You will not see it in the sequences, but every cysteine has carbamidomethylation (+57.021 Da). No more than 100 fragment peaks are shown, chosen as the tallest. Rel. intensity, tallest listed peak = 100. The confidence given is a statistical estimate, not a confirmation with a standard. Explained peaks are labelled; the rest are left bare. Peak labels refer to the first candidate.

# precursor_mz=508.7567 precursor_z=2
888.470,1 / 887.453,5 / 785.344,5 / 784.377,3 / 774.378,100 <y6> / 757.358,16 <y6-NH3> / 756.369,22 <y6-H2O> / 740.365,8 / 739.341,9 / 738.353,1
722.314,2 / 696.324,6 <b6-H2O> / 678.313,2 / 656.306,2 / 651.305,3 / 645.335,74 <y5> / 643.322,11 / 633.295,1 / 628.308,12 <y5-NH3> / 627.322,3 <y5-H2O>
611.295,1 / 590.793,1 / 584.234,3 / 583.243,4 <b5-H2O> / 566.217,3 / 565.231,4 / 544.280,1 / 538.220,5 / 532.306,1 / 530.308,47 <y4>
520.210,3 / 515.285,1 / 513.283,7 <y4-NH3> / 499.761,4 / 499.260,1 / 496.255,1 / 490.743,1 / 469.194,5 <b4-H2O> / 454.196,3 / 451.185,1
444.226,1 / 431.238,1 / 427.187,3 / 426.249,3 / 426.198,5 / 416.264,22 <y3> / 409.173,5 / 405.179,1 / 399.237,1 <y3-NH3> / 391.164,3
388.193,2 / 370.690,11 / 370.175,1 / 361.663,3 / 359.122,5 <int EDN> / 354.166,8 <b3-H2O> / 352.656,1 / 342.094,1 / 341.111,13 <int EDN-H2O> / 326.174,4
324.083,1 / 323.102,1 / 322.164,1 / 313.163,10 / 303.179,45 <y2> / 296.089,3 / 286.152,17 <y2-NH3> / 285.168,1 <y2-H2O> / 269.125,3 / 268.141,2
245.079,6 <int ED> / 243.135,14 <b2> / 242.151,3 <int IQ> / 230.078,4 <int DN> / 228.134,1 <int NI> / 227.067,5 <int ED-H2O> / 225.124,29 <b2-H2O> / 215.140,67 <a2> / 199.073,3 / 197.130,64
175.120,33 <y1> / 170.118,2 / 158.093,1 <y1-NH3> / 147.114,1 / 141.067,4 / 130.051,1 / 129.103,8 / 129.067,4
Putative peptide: Q(deam)LEDNIQR
Confidence in the match: almost certain, 99%
PTMs: deamidation on Q1
Molecular formula: C41H69N13O17
Mass error: +5.3 ppm
Share of listed intensity explained: 70%
Protein: PALM2-AKAP2 fusion protein (PALM2AKAP2, Q9Y2D5)
Residues: 79-86
Order taken from the database: Q1-L2

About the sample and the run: The sample derives from Homo sapiens. Peptides were generated by digestion with trypsin. Fragmentation technique: HCD.